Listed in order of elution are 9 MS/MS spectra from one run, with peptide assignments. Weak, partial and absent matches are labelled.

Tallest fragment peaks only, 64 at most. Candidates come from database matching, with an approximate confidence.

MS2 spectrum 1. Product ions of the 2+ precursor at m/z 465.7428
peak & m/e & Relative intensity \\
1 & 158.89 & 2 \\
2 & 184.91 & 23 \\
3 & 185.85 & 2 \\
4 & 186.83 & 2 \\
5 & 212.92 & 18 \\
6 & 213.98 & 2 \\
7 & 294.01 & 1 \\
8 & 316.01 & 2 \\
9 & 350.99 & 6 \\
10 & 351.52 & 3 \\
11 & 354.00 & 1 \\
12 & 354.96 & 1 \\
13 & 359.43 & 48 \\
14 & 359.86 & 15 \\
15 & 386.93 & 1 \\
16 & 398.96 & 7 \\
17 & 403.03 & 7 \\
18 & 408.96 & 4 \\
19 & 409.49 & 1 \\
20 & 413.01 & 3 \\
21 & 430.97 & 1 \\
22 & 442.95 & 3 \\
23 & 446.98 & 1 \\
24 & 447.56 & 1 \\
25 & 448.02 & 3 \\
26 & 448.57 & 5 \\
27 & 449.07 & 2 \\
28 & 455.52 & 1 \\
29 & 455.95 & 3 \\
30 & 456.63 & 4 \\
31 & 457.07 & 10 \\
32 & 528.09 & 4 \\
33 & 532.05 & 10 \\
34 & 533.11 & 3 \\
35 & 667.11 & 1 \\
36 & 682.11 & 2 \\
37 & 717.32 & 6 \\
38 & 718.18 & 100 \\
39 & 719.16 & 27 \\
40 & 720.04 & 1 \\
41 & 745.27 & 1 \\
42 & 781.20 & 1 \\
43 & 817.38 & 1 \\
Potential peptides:
* LVWENNR [high]
Mass error: -0.9 ppm
Intensity explained: 74%
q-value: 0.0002
Annotated peaks:
m/z 403.03: y3
m/z 532.05: y4
m/z 718.18: y5
m/z 359.43: y5^2
m/z 408.96: y6^2
m/z 212.92: b2
m/z 398.96: b3
m/z 528.09: b4
m/z 184.91: a2
m/z 456.63: precursor-H2O^2
m/z 533.11: y4 M+1
m/z 719.16: y5 M+1

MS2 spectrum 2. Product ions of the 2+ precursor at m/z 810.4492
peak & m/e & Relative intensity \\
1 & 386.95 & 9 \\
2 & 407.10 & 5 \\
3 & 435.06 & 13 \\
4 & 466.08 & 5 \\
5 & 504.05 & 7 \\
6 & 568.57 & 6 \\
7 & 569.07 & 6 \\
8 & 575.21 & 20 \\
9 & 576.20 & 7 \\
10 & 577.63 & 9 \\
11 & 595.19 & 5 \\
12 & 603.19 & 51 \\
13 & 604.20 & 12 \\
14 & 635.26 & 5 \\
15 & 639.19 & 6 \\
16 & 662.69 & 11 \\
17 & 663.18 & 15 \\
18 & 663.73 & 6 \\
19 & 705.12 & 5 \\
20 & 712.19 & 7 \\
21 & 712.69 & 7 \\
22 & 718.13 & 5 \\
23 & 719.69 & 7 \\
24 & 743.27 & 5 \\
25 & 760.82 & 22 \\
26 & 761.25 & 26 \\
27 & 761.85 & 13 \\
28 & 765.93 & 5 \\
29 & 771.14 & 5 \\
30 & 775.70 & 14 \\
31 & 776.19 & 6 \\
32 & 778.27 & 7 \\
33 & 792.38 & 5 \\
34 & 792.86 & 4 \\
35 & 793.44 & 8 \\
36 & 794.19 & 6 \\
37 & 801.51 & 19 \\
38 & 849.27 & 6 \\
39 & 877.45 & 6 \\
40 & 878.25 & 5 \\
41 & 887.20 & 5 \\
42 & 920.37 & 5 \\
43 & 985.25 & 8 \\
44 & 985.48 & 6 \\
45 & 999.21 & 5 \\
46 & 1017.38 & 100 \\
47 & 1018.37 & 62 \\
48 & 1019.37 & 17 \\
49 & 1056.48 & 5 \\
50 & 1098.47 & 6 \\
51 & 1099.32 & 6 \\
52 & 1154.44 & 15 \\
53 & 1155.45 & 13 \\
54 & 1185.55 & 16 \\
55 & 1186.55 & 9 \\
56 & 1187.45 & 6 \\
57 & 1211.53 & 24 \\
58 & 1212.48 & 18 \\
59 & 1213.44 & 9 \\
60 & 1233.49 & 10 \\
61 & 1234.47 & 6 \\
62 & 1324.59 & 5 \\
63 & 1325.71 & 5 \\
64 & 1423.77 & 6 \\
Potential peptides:
* VPVLGHPAATLEPYR [high]
Mass error: +0.4 ppm
Intensity explained: 62%
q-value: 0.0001
Annotated peaks:
m/z 435.06: y3
m/z 778.27: y6
m/z 849.27: y7
m/z 920.37: y8
m/z 1017.38: y9
m/z 1154.44: y10
m/z 577.63: y10^2
m/z 1211.53: y11
m/z 1324.59: y12
m/z 663.18: y12^2
m/z 1423.77: y13
m/z 760.82: y14^2
m/z 466.08: b5
m/z 603.19: b6
m/z 1056.48: b11
m/z 1185.55: b12
m/z 575.21: a6
m/z 743.27: a8
m/z 801.51: precursor-H2O^2
m/z 604.20: b6 M+1
m/z 1018.37: y9 M+1
m/z 1155.45: y10 M+1
m/z 1186.55: b12 M+1
m/z 1212.48: y11 M+1
m/z 1325.71: y12 M+1

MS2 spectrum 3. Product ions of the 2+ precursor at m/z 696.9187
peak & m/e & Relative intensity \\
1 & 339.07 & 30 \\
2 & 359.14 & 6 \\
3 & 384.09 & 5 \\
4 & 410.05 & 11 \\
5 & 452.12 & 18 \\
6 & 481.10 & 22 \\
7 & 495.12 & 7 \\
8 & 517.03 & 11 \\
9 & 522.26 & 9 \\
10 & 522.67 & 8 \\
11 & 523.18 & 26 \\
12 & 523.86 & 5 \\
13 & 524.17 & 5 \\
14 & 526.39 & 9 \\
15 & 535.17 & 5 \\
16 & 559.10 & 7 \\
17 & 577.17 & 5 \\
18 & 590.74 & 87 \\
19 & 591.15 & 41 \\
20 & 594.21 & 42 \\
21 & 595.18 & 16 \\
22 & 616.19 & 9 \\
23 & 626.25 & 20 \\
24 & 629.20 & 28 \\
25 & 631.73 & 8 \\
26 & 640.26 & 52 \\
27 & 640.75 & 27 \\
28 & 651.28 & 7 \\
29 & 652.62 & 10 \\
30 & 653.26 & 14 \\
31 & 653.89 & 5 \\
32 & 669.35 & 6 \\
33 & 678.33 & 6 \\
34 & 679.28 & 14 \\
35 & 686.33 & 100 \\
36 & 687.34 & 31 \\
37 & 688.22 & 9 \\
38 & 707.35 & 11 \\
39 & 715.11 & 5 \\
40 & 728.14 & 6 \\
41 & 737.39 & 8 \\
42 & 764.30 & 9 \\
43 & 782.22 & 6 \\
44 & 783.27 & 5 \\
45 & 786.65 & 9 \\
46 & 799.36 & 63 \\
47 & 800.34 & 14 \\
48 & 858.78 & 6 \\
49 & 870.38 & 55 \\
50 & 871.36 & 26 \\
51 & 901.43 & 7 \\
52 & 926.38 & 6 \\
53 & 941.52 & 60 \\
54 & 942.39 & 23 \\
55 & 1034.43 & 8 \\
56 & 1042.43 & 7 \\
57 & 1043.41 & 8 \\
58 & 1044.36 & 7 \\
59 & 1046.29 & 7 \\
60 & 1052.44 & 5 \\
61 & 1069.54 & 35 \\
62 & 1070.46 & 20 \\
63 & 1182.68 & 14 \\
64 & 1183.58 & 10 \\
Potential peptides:
* IPIQAAIGGNVIAR [high]
Mass error: -1.5 ppm
Intensity explained: 60%
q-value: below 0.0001
Annotated peaks:
m/z 359.14: y3
m/z 629.20: y6
m/z 686.33: y7
m/z 799.36: y8
m/z 870.38: y9
m/z 941.52: y10
m/z 1069.54: y11
m/z 535.17: y11^2
m/z 1182.68: y12
m/z 640.26: y13^2
m/z 452.12: b4
m/z 523.18: b5
m/z 594.21: b6
m/z 707.35: b7
m/z 764.30: b8
m/z 1034.43: b11
m/z 669.35: y7-NH3
m/z 1052.44: y11-NH3
m/z 577.17: b6-NH3
m/z 495.12: a5
m/z 595.18: b6 M+1
m/z 687.34: y7 M+1
m/z 800.34: y8 M+1
m/z 871.36: y9 M+1
m/z 942.39: y10 M+1
m/z 1070.46: y11 M+1
m/z 1183.58: y12 M+1

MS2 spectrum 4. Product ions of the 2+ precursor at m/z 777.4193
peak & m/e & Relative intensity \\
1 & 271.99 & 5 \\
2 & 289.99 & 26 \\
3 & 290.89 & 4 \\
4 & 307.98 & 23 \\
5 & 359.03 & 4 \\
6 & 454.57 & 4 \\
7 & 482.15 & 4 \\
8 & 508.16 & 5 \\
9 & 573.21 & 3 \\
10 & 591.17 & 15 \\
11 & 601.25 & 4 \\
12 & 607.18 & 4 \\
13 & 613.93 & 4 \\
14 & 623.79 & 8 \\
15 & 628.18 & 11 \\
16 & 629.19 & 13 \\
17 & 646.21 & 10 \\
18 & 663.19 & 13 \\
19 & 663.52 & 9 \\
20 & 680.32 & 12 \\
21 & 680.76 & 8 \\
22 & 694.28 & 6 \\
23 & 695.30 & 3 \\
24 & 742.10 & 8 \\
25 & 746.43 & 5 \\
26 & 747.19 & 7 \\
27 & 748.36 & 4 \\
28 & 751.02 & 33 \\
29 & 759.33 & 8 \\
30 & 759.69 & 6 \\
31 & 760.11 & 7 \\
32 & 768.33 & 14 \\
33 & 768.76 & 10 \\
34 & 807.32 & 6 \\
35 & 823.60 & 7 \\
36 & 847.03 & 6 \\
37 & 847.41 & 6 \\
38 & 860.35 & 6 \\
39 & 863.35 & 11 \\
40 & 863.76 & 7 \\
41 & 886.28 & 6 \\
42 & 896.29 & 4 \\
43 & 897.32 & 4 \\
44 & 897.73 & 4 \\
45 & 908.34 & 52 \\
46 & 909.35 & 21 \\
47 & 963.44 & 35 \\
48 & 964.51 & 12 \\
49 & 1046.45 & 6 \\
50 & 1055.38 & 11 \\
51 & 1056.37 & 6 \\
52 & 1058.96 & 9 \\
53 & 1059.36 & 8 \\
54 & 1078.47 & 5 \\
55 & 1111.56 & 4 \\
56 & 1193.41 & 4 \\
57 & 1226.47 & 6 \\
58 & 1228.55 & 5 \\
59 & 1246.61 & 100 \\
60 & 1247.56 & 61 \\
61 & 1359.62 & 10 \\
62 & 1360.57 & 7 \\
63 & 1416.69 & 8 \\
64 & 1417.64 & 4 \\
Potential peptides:
* HGLPADGVLGEFTLK [low]
* HGLPADGVIGEFTLK [low]
Annotated peaks under the best match:
m/z 508.16: y4
m/z 694.28: y6
m/z 807.32: y7
m/z 963.44: y9
m/z 482.15: y9^2
m/z 1078.47: y10
m/z 1246.61: y12
m/z 623.79: y12^2
m/z 1359.62: y13
m/z 680.32: y13^2
m/z 1416.69: y14
m/z 307.98: b3
m/z 591.17: b6
m/z 747.19: b8
m/z 860.35: b9
m/z 1046.45: b11
m/z 1193.41: b12
m/z 1228.55: y12-H2O
m/z 289.99: b3-H2O
m/z 573.21: b6-H2O
m/z 768.33: precursor-H2O^2
m/z 695.30: y6 M+1
m/z 748.36: b8 M+1
m/z 964.51: y9 M+1
m/z 1247.56: y12 M+1
m/z 1360.57: y13 M+1
m/z 1417.64: y14 M+1

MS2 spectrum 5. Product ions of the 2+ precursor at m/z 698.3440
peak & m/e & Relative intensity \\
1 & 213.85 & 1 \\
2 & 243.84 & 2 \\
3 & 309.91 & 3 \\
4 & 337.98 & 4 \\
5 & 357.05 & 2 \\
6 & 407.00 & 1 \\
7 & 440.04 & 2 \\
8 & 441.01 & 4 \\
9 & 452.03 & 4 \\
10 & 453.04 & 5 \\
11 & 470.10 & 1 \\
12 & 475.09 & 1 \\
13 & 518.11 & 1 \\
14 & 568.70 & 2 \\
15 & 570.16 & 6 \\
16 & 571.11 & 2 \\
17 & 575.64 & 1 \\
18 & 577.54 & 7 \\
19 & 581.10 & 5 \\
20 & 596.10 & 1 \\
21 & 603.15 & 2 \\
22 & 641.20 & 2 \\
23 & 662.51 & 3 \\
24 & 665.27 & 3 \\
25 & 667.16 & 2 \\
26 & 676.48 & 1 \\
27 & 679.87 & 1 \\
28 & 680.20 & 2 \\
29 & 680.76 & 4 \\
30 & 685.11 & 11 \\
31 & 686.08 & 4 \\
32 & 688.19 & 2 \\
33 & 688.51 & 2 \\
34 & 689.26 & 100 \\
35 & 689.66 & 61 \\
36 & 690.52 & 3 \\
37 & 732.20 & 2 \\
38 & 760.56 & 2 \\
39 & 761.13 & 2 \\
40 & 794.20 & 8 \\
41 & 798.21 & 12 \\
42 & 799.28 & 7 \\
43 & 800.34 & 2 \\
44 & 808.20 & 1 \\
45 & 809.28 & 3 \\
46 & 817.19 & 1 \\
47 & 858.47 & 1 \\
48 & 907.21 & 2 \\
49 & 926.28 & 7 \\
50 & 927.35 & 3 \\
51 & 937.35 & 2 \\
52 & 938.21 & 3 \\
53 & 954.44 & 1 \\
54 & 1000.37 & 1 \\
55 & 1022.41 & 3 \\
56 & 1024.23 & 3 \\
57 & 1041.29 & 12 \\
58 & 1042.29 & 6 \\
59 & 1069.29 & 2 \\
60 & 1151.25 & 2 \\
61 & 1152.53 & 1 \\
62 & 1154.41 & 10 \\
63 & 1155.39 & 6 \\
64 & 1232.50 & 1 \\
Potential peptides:
* QILDQLDEMYK [high]
Mass error: -1.2 ppm
Intensity explained: 61%
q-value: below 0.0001
Annotated peaks:
m/z 309.91: y2
m/z 441.01: y3
m/z 570.16: y4
m/z 685.11: y5
m/z 798.21: y6
m/z 926.28: y7
m/z 1041.29: y8
m/z 1154.41: y9
m/z 577.54: y9^2
m/z 1024.23: y8-NH3
m/z 337.98: b3-NH3
m/z 452.03: b4-H2O
m/z 453.04: b4-NH3
m/z 581.10: b5-NH3
m/z 809.28: b7-NH3
m/z 938.21: b8-NH3
m/z 689.26: precursor-H2O^2
m/z 571.11: y4 M+1
m/z 686.08: y5 M+1
m/z 799.28: y6 M+1
m/z 1042.29: y8 M+1
m/z 1155.39: y9 M+1

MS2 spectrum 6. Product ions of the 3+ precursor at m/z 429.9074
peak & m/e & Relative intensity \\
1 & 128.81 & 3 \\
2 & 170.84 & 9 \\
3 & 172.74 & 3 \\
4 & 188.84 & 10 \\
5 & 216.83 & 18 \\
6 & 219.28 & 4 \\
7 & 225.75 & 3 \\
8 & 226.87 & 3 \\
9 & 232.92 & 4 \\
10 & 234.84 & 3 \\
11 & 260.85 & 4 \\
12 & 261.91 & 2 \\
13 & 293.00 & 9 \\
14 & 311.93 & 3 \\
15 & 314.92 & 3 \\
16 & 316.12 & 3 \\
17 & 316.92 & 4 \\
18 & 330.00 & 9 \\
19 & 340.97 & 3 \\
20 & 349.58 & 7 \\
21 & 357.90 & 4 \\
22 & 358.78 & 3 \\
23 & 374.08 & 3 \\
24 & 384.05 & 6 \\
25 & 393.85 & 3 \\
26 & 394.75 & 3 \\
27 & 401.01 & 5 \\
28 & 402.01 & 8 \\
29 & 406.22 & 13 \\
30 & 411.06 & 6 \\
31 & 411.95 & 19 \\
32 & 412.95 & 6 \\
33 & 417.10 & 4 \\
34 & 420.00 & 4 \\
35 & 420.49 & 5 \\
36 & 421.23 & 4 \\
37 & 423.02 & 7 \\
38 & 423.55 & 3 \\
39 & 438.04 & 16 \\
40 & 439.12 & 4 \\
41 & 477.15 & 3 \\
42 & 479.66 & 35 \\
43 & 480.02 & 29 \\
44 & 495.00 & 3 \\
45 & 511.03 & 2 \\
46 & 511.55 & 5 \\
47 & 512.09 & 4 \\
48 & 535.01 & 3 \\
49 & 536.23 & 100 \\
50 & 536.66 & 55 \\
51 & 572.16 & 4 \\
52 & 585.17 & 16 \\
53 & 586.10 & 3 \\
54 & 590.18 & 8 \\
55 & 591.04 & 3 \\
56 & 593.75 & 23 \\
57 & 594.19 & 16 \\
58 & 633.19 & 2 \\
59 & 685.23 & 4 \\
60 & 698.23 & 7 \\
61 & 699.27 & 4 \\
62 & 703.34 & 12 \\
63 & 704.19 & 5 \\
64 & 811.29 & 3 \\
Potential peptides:
* TDIFILFPHGK [high]
Mass error: -1.5 ppm
Intensity explained: 53%
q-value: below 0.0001
Annotated peaks:
m/z 438.04: y4
m/z 585.17: y5
m/z 293.00: y5^2
m/z 698.23: y6
m/z 349.58: y6^2
m/z 811.29: y7
m/z 406.22: y7^2
m/z 479.66: y8^2
m/z 536.23: y9^2
m/z 593.75: y10^2
m/z 216.83: b2
m/z 330.00: b3
m/z 477.15: b4
m/z 590.18: b5
m/z 703.34: b6
m/z 572.16: b5-H2O
m/z 685.23: b6-H2O
m/z 439.12: y4 M+1
m/z 586.10: y5 M+1
m/z 591.04: b5 M+1
m/z 699.27: y6 M+1
m/z 704.19: b6 M+1

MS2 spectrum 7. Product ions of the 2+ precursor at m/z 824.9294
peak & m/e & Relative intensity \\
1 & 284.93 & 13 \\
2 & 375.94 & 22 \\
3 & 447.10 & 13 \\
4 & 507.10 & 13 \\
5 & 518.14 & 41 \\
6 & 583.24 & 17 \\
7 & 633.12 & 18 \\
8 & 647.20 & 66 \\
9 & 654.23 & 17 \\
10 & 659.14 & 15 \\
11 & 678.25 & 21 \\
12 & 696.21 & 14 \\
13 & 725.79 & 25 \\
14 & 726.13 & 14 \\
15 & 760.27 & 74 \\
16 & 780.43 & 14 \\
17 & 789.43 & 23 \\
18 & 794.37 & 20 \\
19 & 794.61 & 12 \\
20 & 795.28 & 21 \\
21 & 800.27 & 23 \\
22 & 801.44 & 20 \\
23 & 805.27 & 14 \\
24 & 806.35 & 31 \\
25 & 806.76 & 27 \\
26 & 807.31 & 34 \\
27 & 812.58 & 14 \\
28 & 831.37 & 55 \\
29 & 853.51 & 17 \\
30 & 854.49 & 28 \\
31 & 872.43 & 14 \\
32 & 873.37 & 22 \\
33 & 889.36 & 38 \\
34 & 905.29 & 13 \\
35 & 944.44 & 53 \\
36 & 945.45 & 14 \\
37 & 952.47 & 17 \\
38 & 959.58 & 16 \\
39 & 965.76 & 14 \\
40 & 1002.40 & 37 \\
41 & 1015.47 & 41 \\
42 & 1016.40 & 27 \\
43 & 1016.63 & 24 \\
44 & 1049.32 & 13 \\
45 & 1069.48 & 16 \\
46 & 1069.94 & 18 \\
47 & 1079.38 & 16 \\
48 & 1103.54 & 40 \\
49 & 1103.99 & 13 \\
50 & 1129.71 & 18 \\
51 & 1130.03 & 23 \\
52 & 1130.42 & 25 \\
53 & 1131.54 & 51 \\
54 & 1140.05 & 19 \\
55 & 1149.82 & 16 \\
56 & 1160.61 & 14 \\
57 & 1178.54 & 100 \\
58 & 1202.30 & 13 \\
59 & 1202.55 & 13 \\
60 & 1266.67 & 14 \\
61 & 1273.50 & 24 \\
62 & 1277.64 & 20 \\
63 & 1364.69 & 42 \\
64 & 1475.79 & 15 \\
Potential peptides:
* NAVSVYALAIEAADGGK [high]
Mass error: -1.5 ppm
Intensity explained: 48%
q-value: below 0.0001
Annotated peaks:
m/z 447.10: y5
m/z 518.14: y6
m/z 647.20: y7
m/z 760.27: y8
m/z 831.37: y9
m/z 944.44: y10
m/z 1015.47: y11
m/z 1178.54: y12
m/z 1277.64: y13
m/z 1364.69: y14
m/z 284.93: b3
m/z 889.36: b9
m/z 1002.40: b10
m/z 1131.54: b11
m/z 1202.55: b12
m/z 1273.50: b13
m/z 800.27: b8-H2O
m/z 872.43: b9-NH3
m/z 945.45: y10 M+1
m/z 1016.40: y11 M+1

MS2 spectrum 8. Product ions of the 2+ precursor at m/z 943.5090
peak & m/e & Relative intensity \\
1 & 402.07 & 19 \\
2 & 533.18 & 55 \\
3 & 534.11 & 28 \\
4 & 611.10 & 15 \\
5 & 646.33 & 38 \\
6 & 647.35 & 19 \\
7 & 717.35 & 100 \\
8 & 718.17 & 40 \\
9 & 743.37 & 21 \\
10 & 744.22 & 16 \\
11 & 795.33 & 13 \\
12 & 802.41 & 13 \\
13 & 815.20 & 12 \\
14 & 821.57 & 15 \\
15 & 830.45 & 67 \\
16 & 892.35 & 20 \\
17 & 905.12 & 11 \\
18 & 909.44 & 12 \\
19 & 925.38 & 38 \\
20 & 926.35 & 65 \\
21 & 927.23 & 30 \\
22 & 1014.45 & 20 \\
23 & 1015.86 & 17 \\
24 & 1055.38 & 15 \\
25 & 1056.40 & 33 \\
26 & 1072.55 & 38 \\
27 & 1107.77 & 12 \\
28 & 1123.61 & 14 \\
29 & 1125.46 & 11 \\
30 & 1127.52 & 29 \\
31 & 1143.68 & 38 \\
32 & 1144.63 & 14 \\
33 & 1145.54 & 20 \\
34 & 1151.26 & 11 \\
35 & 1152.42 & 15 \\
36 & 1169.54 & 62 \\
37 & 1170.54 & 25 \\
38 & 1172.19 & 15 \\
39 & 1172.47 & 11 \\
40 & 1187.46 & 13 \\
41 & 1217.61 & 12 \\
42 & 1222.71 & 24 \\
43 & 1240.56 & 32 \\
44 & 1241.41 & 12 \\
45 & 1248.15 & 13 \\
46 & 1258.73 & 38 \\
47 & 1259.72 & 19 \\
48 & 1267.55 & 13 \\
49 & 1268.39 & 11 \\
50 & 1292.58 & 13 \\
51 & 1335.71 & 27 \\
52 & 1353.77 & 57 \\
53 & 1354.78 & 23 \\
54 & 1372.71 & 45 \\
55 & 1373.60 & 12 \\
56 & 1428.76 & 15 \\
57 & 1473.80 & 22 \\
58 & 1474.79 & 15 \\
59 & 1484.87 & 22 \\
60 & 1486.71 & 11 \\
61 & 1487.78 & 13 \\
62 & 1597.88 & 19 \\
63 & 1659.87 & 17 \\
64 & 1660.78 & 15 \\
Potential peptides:
* LIGETNDAELIALMINR [high]
Mass error: +2.9 ppm
Intensity explained: 69%
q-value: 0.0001
Annotated peaks:
m/z 402.07: y3
m/z 533.18: y4
m/z 646.33: y5
m/z 717.35: y6
m/z 830.45: y7
m/z 1072.55: y9
m/z 1143.68: y10
m/z 1258.73: y11
m/z 1372.71: y12
m/z 1473.80: y13
m/z 1659.87: y15
m/z 743.37: b7
m/z 1056.40: b10
m/z 1169.54: b11
m/z 1240.56: b12
m/z 1353.77: b13
m/z 1484.87: b14
m/z 1597.88: b15
m/z 925.38: b9-H2O
m/z 926.35: b9-NH3
m/z 1335.71: b13-H2O
m/z 647.35: y5 M+1
m/z 718.17: y6 M+1
m/z 927.23: b9-NH3 M+1
m/z 1144.63: y10 M+1
m/z 1170.54: b11 M+1
m/z 1241.41: b12 M+1
m/z 1259.72: y11 M+1
m/z 1354.78: b13 M+1
m/z 1373.60: y12 M+1
m/z 1474.79: y13 M+1
m/z 1660.78: y15 M+1

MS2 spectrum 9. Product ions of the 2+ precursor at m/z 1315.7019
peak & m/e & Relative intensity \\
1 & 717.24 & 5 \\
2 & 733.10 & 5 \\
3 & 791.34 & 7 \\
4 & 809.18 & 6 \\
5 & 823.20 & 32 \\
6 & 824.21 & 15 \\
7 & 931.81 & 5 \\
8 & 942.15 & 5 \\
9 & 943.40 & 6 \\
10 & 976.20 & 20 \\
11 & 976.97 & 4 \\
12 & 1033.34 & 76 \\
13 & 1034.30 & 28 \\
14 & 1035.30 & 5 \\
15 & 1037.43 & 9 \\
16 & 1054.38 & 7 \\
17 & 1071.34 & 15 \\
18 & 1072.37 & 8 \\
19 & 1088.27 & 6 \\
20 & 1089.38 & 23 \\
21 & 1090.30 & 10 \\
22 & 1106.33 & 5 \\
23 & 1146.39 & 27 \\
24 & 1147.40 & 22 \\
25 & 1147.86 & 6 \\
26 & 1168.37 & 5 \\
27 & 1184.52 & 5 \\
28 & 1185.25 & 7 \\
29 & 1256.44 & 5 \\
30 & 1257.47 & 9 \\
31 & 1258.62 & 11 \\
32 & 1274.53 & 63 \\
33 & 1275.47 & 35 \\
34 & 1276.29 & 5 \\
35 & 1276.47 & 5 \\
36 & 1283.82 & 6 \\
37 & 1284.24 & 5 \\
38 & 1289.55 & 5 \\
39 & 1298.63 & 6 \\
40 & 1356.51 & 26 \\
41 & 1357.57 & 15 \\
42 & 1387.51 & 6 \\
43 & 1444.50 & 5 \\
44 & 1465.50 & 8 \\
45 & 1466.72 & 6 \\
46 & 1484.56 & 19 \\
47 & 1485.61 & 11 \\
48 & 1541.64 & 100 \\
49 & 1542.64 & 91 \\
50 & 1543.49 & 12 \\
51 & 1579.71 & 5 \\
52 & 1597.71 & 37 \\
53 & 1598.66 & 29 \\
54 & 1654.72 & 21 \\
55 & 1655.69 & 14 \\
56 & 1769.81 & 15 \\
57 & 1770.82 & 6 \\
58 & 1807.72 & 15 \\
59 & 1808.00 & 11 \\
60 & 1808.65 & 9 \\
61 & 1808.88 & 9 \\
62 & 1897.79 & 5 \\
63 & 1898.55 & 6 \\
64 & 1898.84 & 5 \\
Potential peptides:
* LYTELLQDLPGIQLPLPETSYAR [fairly high]
Mass error: -4.2 ppm
Intensity explained: 80%
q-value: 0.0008
Annotated peaks:
m/z 823.20: y7
m/z 1033.34: y9
m/z 1146.39: y10
m/z 1274.53: y11
m/z 1387.51: y12
m/z 1444.50: y13
m/z 1541.64: y14
m/z 1654.72: y15
m/z 1769.81: y16
m/z 1897.79: y17
m/z 733.10: b6
m/z 976.20: b8
m/z 1089.38: b9
m/z 1356.51: b12
m/z 1484.56: b13
m/z 1597.71: b14
m/z 1807.72: b16
m/z 1256.44: y11-H2O
m/z 1257.47: y11-NH3
m/z 1071.34: b9-H2O
m/z 1168.37: b10-H2O
m/z 1579.71: b14-H2O
m/z 824.21: y7 M+1
m/z 1034.30: y9 M+1
m/z 1090.30: b9 M+1
m/z 1147.40: y10 M+1
m/z 1275.47: y11 M+1
m/z 1357.57: b12 M+1
m/z 1485.61: b13 M+1
m/z 1542.64: y14 M+1
m/z 1598.66: b14 M+1
m/z 1655.69: y15 M+1
m/z 1770.82: y16 M+1

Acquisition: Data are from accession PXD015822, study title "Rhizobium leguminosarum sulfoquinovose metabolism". The sample is from Rhizobium cf. leguminosarum. The study examines how Rhizobium leguminosarum metabolises sulfoquinovose by comparing whole-cell proteomes of cultures grown with and without sulfoquinovose. Five biological replicates per growth condition were analysed by label-free quantification. Digest: trypsin. Recorded with CID fragmentation (instrument: LTQ Orbitrap Elite). Fragments were measured at unit resolution, so match them within 0.5 m/z.